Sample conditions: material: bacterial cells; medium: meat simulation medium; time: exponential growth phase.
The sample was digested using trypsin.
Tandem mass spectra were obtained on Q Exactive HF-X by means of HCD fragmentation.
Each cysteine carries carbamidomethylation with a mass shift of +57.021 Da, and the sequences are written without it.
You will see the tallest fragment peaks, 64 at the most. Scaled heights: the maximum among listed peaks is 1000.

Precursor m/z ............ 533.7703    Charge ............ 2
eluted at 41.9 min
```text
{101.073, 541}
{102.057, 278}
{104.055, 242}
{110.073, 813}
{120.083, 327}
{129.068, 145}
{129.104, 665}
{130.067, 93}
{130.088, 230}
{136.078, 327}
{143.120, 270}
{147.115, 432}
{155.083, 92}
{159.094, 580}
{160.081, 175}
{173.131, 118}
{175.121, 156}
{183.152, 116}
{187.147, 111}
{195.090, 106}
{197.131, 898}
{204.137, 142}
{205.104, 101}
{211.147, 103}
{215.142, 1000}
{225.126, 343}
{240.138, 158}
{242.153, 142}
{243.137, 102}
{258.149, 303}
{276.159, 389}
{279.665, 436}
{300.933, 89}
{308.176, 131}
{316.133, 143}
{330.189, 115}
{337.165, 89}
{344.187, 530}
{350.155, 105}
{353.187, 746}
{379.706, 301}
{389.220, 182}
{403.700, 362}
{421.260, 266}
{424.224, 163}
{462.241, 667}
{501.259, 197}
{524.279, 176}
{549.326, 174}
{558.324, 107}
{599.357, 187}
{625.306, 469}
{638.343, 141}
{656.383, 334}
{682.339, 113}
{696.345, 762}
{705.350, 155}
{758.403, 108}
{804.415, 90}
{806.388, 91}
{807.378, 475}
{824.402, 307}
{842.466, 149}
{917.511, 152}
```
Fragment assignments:
| m/z | ion |
|---|---|
| 147.115 | y1 |
| 276.159 | y2 |
| 462.241 | y3 |
| 625.306 | y4 |
| 696.345 | y5 |
| 824.402 | y6 |
| 243.137 | b2 |
| 129.104 | y1-H2O |
| 130.088 | y1-NH3 |
| 258.149 | y2-H2O |
| 806.388 | y6-H2O |
| 807.378 | y6-NH3 |
| 403.700 | y6-H2O^2 |
| 225.126 | b2-H2O |
| 353.187 | b3-H2O |
| 424.224 | b4-H2O |
| 102.057 | a1 |
| 215.142 | a2 |
| 242.153 | internal-LQ |
| 316.133 | internal-WE |
| 350.155 | internal-YW |
| 101.073 | imm. Q |
| 136.078 | imm. Y |
| 159.094 | imm. W |
Match: ELQAYWEK
Confidence: 0.99
Mods: none
Chemical formula: C50H71N11O15
Explained intensity: 53%
Bond coverage: 6 of 7
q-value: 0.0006
Residues the ladder does not order: E1-L2
Probably co-isolated: MTAQHILVADEATAK (3+), giving b6 682.339, y7 705.350, y8 804.415, y9 917.511